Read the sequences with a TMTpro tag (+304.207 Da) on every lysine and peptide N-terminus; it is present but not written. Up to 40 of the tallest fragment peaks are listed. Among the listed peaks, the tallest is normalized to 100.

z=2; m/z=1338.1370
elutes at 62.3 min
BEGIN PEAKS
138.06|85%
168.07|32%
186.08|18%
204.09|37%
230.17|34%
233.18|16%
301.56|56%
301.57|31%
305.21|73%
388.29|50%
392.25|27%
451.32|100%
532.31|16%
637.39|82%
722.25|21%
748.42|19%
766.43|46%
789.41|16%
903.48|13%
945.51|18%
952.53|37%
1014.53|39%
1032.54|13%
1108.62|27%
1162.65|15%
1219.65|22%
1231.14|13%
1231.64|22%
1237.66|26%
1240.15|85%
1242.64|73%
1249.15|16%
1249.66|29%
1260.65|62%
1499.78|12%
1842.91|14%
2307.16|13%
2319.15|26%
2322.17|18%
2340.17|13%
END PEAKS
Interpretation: SAS(+79.97)QERS(+79.97)LDEGVSVEGEK, highly likely
PTMs: phosphorylation on S3 and phosphorylation on S7; Monoisotopic mass: 2674.2385 Da; Matched intensity: 37%; Bond coverage: 7 of 17; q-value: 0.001; Protein's organism: Mus musculus; Measured neutral mass: 2674.259 Da
Ion assignments: intact tag (305.21), b1+ (392.25), y1+ (451.32), b3-H3PO4+ (532.31), y3+ (637.39), y4-H2O+ (748.42), y4+ (766.43), b5-H3PO4+ (789.41), b6-H3PO4+ (945.51), y6+ (952.53), y8+ (1108.62), y9-H2O+ (1219.65), y9+ (1237.66)

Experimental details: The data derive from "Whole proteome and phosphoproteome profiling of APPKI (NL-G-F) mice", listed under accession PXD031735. The sample was taken from Mus musculus. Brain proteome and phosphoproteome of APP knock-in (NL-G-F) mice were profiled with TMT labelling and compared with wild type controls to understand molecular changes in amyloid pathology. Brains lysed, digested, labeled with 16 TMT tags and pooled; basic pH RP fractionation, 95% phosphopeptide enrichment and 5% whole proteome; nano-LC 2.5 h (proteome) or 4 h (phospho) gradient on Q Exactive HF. The sample: material: brain. Peptides were produced with trypsin as the protease. Instrument = Q Exactive HF; fragmentation = HCD.